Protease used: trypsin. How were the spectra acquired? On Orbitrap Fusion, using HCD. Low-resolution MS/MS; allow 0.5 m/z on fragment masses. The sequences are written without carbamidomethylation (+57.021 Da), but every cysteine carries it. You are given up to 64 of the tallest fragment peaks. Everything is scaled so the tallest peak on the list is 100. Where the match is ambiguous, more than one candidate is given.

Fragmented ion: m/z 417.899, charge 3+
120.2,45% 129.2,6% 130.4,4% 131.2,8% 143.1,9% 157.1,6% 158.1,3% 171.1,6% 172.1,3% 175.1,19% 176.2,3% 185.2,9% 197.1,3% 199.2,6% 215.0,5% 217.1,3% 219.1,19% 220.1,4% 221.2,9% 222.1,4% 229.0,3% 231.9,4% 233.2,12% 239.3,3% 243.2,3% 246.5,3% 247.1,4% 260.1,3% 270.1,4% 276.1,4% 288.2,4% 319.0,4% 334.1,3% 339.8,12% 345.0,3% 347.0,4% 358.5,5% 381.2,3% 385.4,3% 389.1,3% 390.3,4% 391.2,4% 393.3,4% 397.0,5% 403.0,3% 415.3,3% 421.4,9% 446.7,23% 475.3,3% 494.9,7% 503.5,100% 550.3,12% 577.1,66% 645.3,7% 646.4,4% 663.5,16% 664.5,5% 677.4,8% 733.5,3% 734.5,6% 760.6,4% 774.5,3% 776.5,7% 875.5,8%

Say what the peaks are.
immonium F (120.2) | y1 (175.1) | a2 (219.1) | b2 (247.1) | y5^2+ (339.8) | y3 (393.3) | b7-H2O^2+ (421.4) | y7^2+ (446.7) | y8^2+ (503.5) | y9^2+ (577.1)

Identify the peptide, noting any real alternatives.
VFIVDREFAR [99%]

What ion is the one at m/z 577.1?
At m/z 577.1 the ion is y9^2+, which denotes the last 9 residues (FIVDREFAR), charge 2+.

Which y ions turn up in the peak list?
y1, y3, y5, y7, y8 and y9.